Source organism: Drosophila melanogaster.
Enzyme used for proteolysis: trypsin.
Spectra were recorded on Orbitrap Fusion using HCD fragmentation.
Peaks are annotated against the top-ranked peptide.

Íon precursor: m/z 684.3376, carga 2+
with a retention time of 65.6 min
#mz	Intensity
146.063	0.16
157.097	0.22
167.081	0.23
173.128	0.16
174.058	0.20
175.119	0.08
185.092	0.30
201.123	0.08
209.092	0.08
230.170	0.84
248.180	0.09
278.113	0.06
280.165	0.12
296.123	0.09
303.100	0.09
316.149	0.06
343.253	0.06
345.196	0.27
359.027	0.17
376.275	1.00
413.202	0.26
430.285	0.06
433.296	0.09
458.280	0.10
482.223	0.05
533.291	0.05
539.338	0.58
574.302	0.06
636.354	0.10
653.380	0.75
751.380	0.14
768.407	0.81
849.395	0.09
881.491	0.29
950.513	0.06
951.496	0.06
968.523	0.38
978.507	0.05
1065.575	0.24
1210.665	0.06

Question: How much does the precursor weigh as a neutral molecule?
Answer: The expression (m/z − 1.00728) × 2 evaluates to 1366.661 Da.

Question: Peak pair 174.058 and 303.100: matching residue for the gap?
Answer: That is a gap of 129.042, so it matches glutamate (E) (residue mass 129.043).

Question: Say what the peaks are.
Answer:
ion	m/z
a1	146.063
internal PS-CO	157.097
internal PS-H2O	167.081
internal SL-CO	173.128
b1	174.058
internal PS	185.092
internal SL	201.123
tag ion	230.170
internal NY	278.113
b2	303.100
internal SLD	316.149
y1	376.275
internal PSLD	413.202
y7²⁺	533.291
y2	539.338
y3-NH3	636.354
y3	653.380
y4-NH3	751.380
y4	768.407
y5	881.491
y6-H2O	950.513
y6-NH3	951.496
y6	968.523
y7	1065.575

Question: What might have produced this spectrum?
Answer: [Acetyl]-MEPSLDNYK[TMT6plex]
Confidence in the match: 99%

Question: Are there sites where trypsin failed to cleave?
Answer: Missed sites: 0.